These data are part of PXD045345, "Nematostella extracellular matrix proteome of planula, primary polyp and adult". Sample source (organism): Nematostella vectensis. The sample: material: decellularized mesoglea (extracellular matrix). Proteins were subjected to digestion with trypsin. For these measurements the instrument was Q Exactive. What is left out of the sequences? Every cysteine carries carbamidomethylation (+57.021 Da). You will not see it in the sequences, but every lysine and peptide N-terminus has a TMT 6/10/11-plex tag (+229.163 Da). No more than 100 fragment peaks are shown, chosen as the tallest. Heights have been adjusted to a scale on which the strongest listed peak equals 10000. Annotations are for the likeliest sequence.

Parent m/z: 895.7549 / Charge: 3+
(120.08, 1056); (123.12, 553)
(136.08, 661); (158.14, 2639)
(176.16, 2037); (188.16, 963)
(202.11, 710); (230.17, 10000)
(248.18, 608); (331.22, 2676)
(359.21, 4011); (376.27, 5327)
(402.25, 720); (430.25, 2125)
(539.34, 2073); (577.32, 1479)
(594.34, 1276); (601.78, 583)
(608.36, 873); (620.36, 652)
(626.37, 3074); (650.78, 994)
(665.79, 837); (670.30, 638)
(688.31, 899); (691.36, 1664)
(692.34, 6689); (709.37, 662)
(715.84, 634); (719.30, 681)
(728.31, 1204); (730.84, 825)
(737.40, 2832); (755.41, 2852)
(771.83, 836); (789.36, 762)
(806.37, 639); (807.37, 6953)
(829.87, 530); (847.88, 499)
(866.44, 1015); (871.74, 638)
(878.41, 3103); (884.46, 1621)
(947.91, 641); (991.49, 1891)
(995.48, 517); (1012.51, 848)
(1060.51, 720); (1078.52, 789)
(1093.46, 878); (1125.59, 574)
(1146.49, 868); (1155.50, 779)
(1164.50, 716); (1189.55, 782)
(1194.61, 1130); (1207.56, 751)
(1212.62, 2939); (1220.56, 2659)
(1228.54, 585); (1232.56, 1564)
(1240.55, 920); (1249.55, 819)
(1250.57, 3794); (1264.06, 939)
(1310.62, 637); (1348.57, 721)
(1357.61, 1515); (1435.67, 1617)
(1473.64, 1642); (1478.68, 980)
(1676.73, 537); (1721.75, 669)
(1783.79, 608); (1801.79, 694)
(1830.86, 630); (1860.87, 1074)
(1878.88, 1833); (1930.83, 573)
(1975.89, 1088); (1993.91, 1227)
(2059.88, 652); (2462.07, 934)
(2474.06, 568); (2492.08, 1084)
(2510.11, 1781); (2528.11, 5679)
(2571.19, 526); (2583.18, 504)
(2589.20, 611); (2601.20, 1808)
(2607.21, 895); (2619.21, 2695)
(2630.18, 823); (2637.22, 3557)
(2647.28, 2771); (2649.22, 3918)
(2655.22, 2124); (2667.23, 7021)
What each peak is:
376.27: y1
539.34: y2
626.37: y3
755.41: y4
884.46: y5
1012.51: y6
1125.59: y7
1212.62: y8
1478.68: y10
847.88: y12(2+)
1878.88: y14
1993.91: y15
359.21: b1
430.25: b2
577.32: b3
692.34: b4
807.37: b5
878.41: b6
991.49: b7
1078.52: b8
1207.56: b9
1801.79: b14
1930.83: b15
2059.88: b16
608.36: y3-H2O
737.40: y4-H2O
866.44: y5-H2O
995.48: y6-NH3
1194.61: y8-H2O
1348.57: y9-NH3
730.84: y10-H2O(2+)
1676.73: y12-H2O
1860.87: y14-H2O
1975.89: y15-H2O
789.36: b5-H2O
1060.51: b8-H2O
1189.55: b9-H2O
1783.79: b14-H2O
331.22: a1
402.25: a2
120.08: F immonium
136.08: Y immonium
230.17: whole tag
Peptide: EAFDDAISELDSLQEESYK with a calcium ion in place of two protons (+37.947 Da) (unlocalised)
Conf.: 90%
Organism: Nematostella vectensis | Observed mass: 2684.243 Da